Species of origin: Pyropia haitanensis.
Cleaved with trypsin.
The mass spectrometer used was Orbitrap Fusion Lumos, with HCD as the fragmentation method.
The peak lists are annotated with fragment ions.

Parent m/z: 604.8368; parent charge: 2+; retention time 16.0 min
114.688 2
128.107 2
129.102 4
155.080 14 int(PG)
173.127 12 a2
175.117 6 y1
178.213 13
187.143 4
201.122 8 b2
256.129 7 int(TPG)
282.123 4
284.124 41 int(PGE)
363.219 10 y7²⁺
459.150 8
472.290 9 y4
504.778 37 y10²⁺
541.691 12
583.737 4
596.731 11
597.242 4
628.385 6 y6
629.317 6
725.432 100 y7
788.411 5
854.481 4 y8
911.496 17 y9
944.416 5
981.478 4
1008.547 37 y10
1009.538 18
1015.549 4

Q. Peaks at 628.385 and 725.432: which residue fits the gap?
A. That is a gap of 97.047, so it matches proline (P) (residue mass 97.053).

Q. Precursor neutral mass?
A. It is 1207.659 Da, since (m/z − 1.00728) × 2 gives that value.

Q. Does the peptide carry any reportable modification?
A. No modification to report.

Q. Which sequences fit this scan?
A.
- VTPGEPGVTPVR - 99%